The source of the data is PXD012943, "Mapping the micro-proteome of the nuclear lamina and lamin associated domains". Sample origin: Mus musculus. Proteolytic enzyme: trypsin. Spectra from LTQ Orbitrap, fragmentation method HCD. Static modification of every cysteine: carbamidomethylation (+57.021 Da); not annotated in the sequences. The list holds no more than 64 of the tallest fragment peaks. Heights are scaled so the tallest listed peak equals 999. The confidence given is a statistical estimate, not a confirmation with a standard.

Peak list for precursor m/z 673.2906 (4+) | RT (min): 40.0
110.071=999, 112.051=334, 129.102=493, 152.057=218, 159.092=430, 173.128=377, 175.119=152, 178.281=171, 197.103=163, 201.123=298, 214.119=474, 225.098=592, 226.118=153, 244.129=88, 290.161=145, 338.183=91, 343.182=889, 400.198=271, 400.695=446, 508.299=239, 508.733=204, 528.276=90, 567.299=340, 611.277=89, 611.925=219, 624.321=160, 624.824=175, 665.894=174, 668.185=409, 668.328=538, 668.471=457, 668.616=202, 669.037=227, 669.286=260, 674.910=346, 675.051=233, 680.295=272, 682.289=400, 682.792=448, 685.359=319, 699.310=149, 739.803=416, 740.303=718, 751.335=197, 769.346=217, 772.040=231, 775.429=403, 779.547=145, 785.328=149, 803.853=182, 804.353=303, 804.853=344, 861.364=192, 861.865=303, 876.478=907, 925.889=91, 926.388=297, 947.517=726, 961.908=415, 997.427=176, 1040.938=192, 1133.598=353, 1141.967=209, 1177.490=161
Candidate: HSLASDSAAEDKDSMETDDCPRPR (prob. 99%)
Elemental formula: C105H168N34O45S2
Calculated mass: 2689.1344 Da
Error: -0.4 ppm
Species: Mus musculus
Observed mass: 2689.133 Da
Residues whose order the peaks leave open: H1-S2, A4-D6, S7-A8, S14-E16, T17-D18, C20-P23
Marked peaks:
  110.071 imm. H
  343.182 y5(2+)
  740.303 y12(2+)+i
  225.098 b2
  668.328 y5-NH3
  682.792 y11(2+)+i
  400.695 y6(2+)
  739.803 y12(2+)
  682.289 y11(2+)
  804.853 y13(2+)+2i
  685.359 y5
  804.353 y13(2+)+i
  861.865 y14(2+)+i
  680.295 b7-H2O
  669.286 precursor-NH3(4+)+i
  508.299 y4-NH3
  669.037 precursor-NH3(4+)
  769.346 b8
  508.733 y8(2+)
  751.335 b8-H2O
  861.364 y14(2+)
  803.853 y13(2+)
  197.103 a2
  175.119 y1
  338.183 b3
  925.889 y15(2+)
  611.277 b6
Likely co-fragmented peptide: VNWATTPSSQKK (2+), giving b2 214.119, b3 400.198, y7 775.429, y8 876.478, y9 947.517, y10 1133.598